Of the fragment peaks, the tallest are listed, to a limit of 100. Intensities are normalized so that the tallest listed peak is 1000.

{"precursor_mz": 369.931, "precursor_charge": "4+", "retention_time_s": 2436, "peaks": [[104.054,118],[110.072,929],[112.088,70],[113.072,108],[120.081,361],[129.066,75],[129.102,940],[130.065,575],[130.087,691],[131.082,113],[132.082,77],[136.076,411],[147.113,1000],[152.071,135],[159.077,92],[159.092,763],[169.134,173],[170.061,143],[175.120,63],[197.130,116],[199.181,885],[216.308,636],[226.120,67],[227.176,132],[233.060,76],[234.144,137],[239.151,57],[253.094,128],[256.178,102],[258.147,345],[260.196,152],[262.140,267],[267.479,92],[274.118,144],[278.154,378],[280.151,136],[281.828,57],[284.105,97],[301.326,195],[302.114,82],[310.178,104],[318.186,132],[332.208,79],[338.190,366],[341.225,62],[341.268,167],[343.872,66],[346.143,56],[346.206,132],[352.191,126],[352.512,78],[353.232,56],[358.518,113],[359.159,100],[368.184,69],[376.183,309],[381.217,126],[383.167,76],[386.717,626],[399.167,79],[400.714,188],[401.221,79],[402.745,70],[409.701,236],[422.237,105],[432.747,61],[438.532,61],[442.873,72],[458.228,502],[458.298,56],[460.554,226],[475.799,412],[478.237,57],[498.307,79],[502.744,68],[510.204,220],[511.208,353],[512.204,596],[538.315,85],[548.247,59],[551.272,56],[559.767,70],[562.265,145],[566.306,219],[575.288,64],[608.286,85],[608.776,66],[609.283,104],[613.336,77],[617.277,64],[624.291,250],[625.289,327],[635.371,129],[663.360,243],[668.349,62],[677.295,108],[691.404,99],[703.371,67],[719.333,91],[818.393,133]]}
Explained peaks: 147.113 = y1, 262.140 = y2, 376.183 = y3, 562.265 = y4, 677.295 = y5, 460.554 = y10^3, 197.130 = b2, 353.232 = b3, 663.360 = b5, 400.714 = b6^2, 267.479 = b6^3, 458.228 = b7^2, 551.272 = b8^2, 608.286 = b9^2, 129.102 = y1-H2O, 130.087 = y1-NH3, 359.159 = y3-NH3, 399.167 = y6-NH3^2, 169.134 = a2, 635.371 = a5, 566.306 = VRFY internal, 110.072 = H immonium, 112.088 = R-NH3 immonium, 120.081 = F immonium, 136.076 = Y immonium, 159.092 = W immonium
Peptide: PVRFYHDWNDK
Posterior probability: 99%
PTMs: none | Bonds covered: 9 of 10 | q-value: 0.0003 | Source protein: Obg-like ATPase 1 (Ola1, Q9CZ30) | Organism: Mus musculus | Precursor neutral mass: 1475.695 Da | Residues the ladder does not order: F4-Y5

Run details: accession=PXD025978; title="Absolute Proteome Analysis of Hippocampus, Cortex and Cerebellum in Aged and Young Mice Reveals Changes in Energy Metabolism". Organism: Mus musculus. The proteins were cleaved with trypsin. Fragmentation: HCD; instrument: Q Exactive HF.